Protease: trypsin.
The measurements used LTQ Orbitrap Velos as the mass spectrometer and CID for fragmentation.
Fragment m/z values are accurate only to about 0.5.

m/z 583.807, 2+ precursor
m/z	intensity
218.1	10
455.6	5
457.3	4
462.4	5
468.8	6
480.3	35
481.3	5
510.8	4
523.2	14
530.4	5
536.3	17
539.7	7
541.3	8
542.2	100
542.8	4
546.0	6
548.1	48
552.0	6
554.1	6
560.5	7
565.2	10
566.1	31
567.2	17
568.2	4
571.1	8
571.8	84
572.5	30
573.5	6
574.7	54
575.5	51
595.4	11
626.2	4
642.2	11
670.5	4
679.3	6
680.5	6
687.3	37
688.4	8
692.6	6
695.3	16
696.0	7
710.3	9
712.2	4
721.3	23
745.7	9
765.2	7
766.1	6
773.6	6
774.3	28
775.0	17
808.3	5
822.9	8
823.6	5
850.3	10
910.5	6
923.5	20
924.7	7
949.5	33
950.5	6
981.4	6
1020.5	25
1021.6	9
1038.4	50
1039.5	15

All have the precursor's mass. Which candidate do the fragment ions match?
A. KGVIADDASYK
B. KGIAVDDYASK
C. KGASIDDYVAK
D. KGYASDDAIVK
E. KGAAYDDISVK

Candidate C: KGASIDDYVAK. Counting the matched b and y ions gives 5 for A, 5 for B, 16 for C, 5 for D and 7 for E.

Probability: 99%
Ions assigned: 218.1 [y2]; 480.3 [y4]; 595.4 [y5]; 710.3 [y6]; 910.5 [y8]; 981.4 [y9]; 1038.4 [y10]; 457.3 [b5]; 572.5 [b6]; 687.3 [b7]; 850.3 [b8]; 949.5 [b9]; 1020.5 [b10]; 670.5 [b7-NH3]; 574.7 [precursor-H2O(2+)]; 481.3 [y4 13C]; 573.5 [b6 13C]; 688.4 [b7 13C]; 950.5 [b9 13C]; 1021.6 [b10 13C]; 1039.5 [y10 13C]